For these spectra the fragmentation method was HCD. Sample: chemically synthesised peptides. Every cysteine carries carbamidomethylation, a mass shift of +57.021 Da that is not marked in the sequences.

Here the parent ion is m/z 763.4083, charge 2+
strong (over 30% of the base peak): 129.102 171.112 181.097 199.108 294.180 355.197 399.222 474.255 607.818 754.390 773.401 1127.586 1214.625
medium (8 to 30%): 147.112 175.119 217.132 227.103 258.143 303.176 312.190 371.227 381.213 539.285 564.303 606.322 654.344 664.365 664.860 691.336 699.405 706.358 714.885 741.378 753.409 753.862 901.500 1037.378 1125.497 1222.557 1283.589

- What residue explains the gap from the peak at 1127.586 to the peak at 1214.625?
  The difference is 87.039, which corresponds to serine (S), residue mass 87.032.

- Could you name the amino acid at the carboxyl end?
  Lysine (K)

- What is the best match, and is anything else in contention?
  PTISPEKPTTPTEK
Reliability: 0.99

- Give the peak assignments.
  147.112 -> y1+, 474.255 -> y4+, 773.401 -> y7+, 901.500 -> y8+, 1127.586 -> y10+, 564.303 -> y10++, 1214.625 -> y11+, 607.818 -> y11++, 664.365 -> y12++, 714.885 -> y13++, 199.108 -> b2+, 312.190 -> b3+, 399.222 -> b4+, 753.409 -> b7+, 129.102 -> y1-H2O+, 258.143 -> y2-H2O+, 706.358 -> y13-NH3++, 181.097 -> b2-H2O+, 294.180 -> b3-H2O+, 381.213 -> b4-H2O+, 171.112 -> a2+, 371.227 -> a4+, 754.390 -> prec-H2O++, 227.103 -> PE internal, 355.197 -> PEK internal, 654.344 -> PEKPTT internal